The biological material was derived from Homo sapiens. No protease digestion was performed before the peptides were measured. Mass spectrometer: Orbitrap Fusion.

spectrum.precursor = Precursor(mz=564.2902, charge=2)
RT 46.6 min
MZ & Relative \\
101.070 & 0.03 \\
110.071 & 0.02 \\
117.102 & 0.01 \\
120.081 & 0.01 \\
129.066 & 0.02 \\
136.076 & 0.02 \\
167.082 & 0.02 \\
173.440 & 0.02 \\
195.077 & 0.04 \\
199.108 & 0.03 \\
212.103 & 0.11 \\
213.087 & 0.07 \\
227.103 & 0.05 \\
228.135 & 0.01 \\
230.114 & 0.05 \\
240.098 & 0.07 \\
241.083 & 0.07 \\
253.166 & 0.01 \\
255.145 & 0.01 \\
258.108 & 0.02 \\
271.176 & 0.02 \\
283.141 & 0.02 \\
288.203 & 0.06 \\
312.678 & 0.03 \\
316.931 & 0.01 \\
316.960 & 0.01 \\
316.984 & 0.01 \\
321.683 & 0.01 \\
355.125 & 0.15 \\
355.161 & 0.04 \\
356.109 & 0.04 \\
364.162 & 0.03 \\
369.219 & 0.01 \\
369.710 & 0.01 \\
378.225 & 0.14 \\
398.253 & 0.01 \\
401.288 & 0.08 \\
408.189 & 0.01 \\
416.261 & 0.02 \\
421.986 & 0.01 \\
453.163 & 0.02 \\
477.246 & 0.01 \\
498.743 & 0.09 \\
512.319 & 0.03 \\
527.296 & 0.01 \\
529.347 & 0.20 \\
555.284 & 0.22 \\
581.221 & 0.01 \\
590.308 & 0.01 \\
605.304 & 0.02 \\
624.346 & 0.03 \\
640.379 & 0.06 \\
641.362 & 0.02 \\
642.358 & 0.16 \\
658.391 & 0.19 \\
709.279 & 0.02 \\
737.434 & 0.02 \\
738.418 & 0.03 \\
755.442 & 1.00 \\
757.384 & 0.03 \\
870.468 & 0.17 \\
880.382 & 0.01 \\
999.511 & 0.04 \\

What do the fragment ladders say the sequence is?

The precursor sits at m/z 564.2902 with charge 2+, so the neutral mass is 1126.566 Da.

Stepping through the y ions from the C-terminus, beginning from water plus a proton (19.018):
y2 288.203: +269.185 = tentatively L/I + R, order unknown
y3 401.288: +113.085 = L/I
y4 529.347: +128.059 = Q
y5 658.391: +129.044 = E
y6 755.442: +97.051 = P
y7 870.468: +115.026 = D
y8 999.511: +129.043 = E
Whole peptide (MH+) minus the last y ion: 128.06 = Q

Reading, N- to C-terminus: QEDPEQL{269.185} (unresolved stretches are given as masses). L stands for leucine or isoleucine, which have the same mass.

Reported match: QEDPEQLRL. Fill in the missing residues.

269.185 = RL (calculated 269.185)
Peptide mass: 1126.562 Da (calculated).

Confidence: 0.99
Peak assignments:
755.442: y6
555.284: prec-H2O++
529.347: y4
658.391: y5
870.468: y7
355.125: b3-H2O
378.225: y6++
498.743: b8++
401.288: y3
213.087: DP internal
241.083: b2-NH3
240.098: b2-H2O
288.203: y2
640.379: y5-H2O
227.103: PE internal
230.114: a2
355.161: PEQ internal
999.511: y8
356.109: b3-NH3
624.346: PEQLR internal
738.418: y6-NH3
101.070: a1
199.108: PE-CO internal
512.319: y4-NH3
641.362: y5-NH3
709.279: b6-H2O
258.108: b2
453.163: b4-NH3
271.176: y2-NH3
737.434: y6-H2O
581.221: b5-H2O
369.710: y6-NH3++
369.219: y6-H2O++
398.253: QLR internal
527.296: EQLR internal